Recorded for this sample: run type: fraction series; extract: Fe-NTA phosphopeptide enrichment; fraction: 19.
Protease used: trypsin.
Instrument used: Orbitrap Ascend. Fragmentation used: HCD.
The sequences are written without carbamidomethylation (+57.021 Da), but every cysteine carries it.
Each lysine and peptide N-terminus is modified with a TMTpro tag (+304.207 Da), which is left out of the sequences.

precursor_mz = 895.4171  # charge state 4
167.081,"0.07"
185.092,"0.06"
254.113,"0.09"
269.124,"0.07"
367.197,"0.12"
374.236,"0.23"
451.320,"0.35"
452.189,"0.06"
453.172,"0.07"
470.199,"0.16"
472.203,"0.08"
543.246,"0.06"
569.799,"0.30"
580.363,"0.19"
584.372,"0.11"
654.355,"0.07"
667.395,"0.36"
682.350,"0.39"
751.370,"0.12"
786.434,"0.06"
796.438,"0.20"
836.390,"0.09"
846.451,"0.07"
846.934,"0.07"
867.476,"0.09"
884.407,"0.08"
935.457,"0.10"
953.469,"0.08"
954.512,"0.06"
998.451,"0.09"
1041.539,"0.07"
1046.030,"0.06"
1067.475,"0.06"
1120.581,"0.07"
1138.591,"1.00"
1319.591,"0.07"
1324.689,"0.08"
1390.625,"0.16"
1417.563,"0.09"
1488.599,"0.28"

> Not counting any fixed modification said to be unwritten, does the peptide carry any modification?
Yes, it bears phosphorylation on S1.

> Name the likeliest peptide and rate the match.
- S[Phospho]PISDNSGCDAPGNSNPSLSVPSSAESEK	99%

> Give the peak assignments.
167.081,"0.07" [int(PS-H2O)]
185.092,"0.06" [int(PS)]
254.113,"0.09" [n/a]
269.124,"0.07" [int(PGN)]
367.197,"0.12" [n/a]
374.236,"0.23" [n/a]
451.320,"0.35" [y1]
452.189,"0.06" [n/a]
453.172,"0.07" [n/a]
470.199,"0.16" [int(PGNSN)]
472.203,"0.08" [int(PSSAE)]
543.246,"0.06" [n/a]
569.799,"0.30" [y8²⁺]
580.363,"0.19" [y2]
584.372,"0.11" [b3-H3PO4]
654.355,"0.07" [a3]
667.395,"0.36" [y3]
682.350,"0.39" [b3]
751.370,"0.12" [b4-H2O]
786.434,"0.06" [b5-H3PO4]
796.438,"0.20" [y4]
836.390,"0.09" [n/a]
846.451,"0.07" [n/a]
846.934,"0.07" [n/a]
867.476,"0.09" [y5]
884.407,"0.08" [b5]
935.457,"0.10" [n/a]
953.469,"0.08" [n/a]
954.512,"0.06" [y6]
998.451,"0.09" [b6]
1041.539,"0.07" [y7]
1046.030,"0.06" [y18²⁺]
1067.475,"0.06" [b7-H2O]
1120.581,"0.07" [y8-H2O]
1138.591,"1.00" [y8]
1319.591,"0.07" [b10-H3PO4]
1324.689,"0.08" [y10]
1390.625,"0.16" [b11-H3PO4]
1417.563,"0.09" [b10]
1488.599,"0.28" [b11]

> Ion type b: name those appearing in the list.
b3, b5, b6, b10 and b11.